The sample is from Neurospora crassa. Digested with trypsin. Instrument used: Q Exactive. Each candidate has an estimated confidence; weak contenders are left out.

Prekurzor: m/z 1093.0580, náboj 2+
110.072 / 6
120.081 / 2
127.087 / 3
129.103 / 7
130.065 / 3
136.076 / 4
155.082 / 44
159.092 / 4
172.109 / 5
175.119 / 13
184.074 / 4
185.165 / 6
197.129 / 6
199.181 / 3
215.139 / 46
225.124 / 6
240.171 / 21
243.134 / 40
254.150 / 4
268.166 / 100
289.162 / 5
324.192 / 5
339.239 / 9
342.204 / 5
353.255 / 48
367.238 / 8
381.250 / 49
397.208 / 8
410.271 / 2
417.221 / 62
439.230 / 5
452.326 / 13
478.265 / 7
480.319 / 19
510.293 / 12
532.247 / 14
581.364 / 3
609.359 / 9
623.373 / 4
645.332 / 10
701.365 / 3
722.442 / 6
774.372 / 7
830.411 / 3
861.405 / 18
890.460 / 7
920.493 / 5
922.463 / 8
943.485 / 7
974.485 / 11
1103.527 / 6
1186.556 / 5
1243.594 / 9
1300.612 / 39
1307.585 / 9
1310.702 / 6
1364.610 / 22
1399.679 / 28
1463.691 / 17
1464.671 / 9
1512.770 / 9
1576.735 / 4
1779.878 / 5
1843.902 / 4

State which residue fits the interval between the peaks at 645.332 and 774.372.
That is a gap of 129.040, so it matches glutamate (E) (residue mass 129.043).

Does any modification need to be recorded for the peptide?
Yes, this peptide carries oxidation on M11.

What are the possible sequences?
EIVPGLIVGGM(+15.99)ELSEIDGANR
ID confidence: firm, 99%

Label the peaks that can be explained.
* 175.119 = y1
* 215.139 = a2
* 225.124 = b2-H2O
* 243.134 = b2
* 254.150 = int VPG
* 268.166 = int PGL
* 289.162 = y2
* 324.192 = b3-H2O
* 342.204 = b3
* 381.250 = int PGLI
* 417.221 = y4
* 478.265 = b5-H2O
* 480.319 = int PGLIV
* 532.247 = y5
* 581.364 = a6
* 609.359 = b6
* 645.332 = y6
* 722.442 = b7
* 774.372 = y7
* 861.405 = y8
* 890.460 = y18-CH4SO^2
* 922.463 = y18^2
* 974.485 = y9
* 1103.527 = y10
* 1243.594 = y12-CH4SO
* 1300.612 = y13-CH4SO
* 1307.585 = y12
* 1364.610 = y13
* 1399.679 = y14-CH4SO
* 1463.691 = y14
* 1512.770 = y15-CH4SO
* 1843.902 = y18